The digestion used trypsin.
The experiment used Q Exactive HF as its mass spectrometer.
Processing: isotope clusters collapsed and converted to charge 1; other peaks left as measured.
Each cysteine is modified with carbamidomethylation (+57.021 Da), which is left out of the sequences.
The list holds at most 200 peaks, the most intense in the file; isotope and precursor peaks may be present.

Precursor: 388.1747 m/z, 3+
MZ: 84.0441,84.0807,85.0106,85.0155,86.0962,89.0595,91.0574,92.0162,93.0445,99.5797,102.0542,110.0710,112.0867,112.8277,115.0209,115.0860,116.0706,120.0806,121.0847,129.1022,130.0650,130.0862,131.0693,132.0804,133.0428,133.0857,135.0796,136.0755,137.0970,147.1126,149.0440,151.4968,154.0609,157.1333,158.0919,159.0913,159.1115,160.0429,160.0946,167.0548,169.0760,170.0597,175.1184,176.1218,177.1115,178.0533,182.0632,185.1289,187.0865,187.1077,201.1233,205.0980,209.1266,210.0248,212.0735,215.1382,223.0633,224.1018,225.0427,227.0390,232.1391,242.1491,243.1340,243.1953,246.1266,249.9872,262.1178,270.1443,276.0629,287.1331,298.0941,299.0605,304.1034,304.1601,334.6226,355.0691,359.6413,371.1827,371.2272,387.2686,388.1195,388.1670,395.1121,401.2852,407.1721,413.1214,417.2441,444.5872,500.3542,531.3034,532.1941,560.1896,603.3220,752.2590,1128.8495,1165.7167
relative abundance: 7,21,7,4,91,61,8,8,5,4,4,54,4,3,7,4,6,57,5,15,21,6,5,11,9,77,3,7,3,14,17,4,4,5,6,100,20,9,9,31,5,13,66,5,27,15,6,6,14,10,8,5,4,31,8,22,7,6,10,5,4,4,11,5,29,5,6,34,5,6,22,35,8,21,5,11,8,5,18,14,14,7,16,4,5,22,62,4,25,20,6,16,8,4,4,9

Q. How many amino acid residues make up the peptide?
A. Its length is 8 residues.

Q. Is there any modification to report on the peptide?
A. No modification to report.

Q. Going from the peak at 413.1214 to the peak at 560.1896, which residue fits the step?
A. That is a gap of 147.0682, so it matches phenylalanine (F) (residue mass 147.0684).

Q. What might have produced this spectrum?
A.
* HCDFWLER [99%]

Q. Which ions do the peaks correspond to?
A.
imm. W	159.0913
imm. L/I	86.0962
y1	175.1184
y3	417.2441
imm. F	120.0806
imm. H	110.0710
b2	298.0941
b3	413.1214
y2	304.1601
b4	560.1896
b3-H2O	395.1121
imm. C(cam)	133.0428
imm. W iso1	160.0946
y4	603.3220
imm. E-H2O	84.0441
a4	532.1941
y2-NH3	287.1331
y1-NH3	158.0919
y1 iso1	176.1218
imm. F iso1	121.0847
imm. E	102.0542
imm. R-NH3	112.0867
y3 2+	209.1266

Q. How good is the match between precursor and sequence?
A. Expected m/z 388.1748; deviation -0.3 ppm.